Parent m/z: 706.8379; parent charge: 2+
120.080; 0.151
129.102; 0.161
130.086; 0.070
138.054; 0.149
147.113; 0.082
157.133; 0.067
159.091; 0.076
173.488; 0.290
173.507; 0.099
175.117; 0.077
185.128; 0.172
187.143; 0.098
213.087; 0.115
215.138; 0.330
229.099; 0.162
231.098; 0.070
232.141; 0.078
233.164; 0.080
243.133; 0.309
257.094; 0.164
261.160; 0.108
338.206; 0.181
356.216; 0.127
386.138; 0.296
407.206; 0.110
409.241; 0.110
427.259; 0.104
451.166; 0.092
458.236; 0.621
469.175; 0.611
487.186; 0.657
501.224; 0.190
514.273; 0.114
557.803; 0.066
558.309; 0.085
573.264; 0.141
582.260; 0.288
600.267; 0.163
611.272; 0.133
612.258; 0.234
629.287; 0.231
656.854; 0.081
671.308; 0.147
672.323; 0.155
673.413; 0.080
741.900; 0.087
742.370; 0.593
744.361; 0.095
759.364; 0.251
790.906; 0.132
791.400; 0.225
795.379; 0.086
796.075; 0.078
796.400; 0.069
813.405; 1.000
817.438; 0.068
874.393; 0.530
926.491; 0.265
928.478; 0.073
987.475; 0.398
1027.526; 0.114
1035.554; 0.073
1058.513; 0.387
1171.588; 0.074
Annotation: y1+ (147.113) | y4+ (501.224) | y5+ (629.287) | y6+ (742.370) | y7+ (813.405) | y7++ (407.206) | y8+ (926.491) | y9+ (1027.526) | y9++ (514.273) | b2+ (257.094) | b3+ (386.138) | b4+ (487.186) | b5+ (600.267) | b6+ (671.308) | y1-H2O+ (129.102) | y1-NH3+ (130.086) | y5-NH3+ (612.258) | b4-H2O+ (469.175) | b5-H2O+ (582.260) | a2+ (229.099) | int. LA-CO (157.133) | int. LA (185.128) | int. TL-CO (187.143) | int. ET-H2O (213.087) | int. TL (215.138) | int. ET (231.098) | int. LE (243.133)
Proposed sequence: C(+39.99)LETLAIQC(+57.02)GHK (0.75)

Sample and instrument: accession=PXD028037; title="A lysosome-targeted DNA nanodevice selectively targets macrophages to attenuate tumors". The origin of the sample is Mus musculus. Digested with trypsin. Instrument: Orbitrap Fusion Lumos, HCD.